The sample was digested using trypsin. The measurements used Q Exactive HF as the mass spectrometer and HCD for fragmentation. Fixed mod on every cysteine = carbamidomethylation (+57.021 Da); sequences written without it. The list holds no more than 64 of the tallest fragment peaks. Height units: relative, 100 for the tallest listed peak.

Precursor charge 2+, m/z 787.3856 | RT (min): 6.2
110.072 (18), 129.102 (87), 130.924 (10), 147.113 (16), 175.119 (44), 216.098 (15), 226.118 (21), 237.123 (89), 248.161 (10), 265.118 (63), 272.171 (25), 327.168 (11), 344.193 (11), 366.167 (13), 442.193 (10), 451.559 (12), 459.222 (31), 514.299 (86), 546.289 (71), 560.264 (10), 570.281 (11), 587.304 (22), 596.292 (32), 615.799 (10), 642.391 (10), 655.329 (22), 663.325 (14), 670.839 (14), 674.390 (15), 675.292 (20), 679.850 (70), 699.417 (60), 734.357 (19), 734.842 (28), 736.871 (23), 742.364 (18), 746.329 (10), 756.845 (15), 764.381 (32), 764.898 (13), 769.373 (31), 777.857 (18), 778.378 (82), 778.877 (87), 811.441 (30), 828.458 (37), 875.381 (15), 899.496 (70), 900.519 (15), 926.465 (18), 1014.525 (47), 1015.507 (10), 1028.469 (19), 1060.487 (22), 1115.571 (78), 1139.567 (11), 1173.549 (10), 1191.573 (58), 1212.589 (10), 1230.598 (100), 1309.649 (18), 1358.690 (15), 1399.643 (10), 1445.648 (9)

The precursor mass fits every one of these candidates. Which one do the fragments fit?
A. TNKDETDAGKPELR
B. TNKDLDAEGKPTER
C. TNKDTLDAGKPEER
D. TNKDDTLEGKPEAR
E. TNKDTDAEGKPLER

Answer: E
Tally of matched b and y ions: 16 for A, 11 for B, 13 for C, 13 for D and 21 for E.

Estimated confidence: high
Explained peaks:
- 175.119: y1
- 216.098: b2
- 327.168: b3-NH3
- 344.193: b3
- 442.193: b4-NH3
- 459.222: b4
- 514.299: y4
- 560.264: b5
- 615.799: y11++
- 642.391: y5
- 670.839: y12-H2O++
- 675.292: b6
- 679.850: y12++
- 699.417: y6
- 736.871: y13++
- 746.329: b7
- 778.877: p-NH3++
- 811.441: y7-NH3
- 828.458: y7
- 875.381: b8
- 899.496: y8
- 1014.525: y9
- 1060.487: b10
- 1115.571: y10
- 1212.589: y11-H2O
- 1230.598: y11
- 1358.690: y12